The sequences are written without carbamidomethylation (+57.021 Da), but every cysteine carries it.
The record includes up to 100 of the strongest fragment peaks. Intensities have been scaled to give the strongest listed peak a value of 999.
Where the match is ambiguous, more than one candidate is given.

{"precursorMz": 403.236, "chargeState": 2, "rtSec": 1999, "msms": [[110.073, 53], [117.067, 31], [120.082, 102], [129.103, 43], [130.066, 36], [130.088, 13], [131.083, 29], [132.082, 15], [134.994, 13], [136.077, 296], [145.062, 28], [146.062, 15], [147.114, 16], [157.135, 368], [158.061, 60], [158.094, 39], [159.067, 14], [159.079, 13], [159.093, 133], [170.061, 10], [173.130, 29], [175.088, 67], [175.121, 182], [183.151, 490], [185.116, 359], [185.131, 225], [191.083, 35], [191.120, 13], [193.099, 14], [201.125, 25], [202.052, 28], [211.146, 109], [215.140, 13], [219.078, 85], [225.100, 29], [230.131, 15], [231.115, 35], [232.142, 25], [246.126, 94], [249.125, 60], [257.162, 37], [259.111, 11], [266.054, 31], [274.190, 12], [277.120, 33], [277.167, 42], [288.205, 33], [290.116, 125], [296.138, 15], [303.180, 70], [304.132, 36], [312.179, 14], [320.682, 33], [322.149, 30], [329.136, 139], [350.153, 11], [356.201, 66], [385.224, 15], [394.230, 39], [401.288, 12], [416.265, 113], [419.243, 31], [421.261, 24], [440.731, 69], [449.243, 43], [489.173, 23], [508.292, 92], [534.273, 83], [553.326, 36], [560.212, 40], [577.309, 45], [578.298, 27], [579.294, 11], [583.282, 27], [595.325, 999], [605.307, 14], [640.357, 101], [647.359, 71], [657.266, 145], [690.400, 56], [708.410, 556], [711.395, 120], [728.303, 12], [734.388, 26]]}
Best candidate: PLSSFVR
Assignment confidence: 99%
Modified residues: none; Chemical formula: C37H60N10O10; Monoisotopic mass: 804.4494 Da; Backbone bonds with an ion: 6 of 6; Organism: Homo sapiens; Observed mass: 804.457 Da; Stretches of unproven order: none
What each peak is: {"595.33": "y_5", "708.41": "y_6", "183.15": "a_2", "175.12": "y_1", "211.15": "b_2", "120.08": "imm. F", "508.29": "y_4", "690.40": "y_6-H2O", "577.31": "y_5-H2O", "158.09": "y_1-NH3", "394.23": "precursor-H2O^2+", "257.16": "y_2-NH3", "173.13": "int(LS-CO)", "578.30": "y_5-NH3", "201.13": "int(LS)", "421.26": "y_3", "274.19": "y_2"}

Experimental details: Sample from Homo sapiens. Digestion protease: trypsin. Precursors were fragmented using HCD.